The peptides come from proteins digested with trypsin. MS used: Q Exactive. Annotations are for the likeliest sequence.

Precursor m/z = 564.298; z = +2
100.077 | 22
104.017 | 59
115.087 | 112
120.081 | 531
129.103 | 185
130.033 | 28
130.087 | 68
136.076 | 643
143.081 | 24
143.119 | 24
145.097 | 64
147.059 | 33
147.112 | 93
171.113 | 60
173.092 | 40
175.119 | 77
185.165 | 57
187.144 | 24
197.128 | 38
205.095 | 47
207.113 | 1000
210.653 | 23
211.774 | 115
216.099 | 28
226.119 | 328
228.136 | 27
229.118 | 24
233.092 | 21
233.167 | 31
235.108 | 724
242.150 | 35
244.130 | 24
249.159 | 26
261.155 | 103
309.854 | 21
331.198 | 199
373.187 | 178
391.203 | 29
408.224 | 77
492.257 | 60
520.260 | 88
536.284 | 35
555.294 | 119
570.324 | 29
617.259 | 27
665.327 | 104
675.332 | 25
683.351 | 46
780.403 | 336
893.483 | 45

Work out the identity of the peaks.
a_2: 207.113
b_2: 235.108
imm. Y: 136.076
imm. F: 120.081
y_6: 780.403
int(PQ): 226.119
y_1-H2O: 129.103
int(PQF): 373.187
y_4: 555.294
y_2: 261.155
y_1: 147.112
y_8-NH3 2+: 520.260
y_3: 408.224
y_1-NH3: 130.087
y_5: 683.351
y_7: 893.483
y_2-NH3: 244.130

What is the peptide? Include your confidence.
* AYLPQFFNK	very strong, 99%

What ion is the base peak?
The ion a_2 accounts for m/z 207.113: the first 2 residues (AY), charge 1+, minus CO.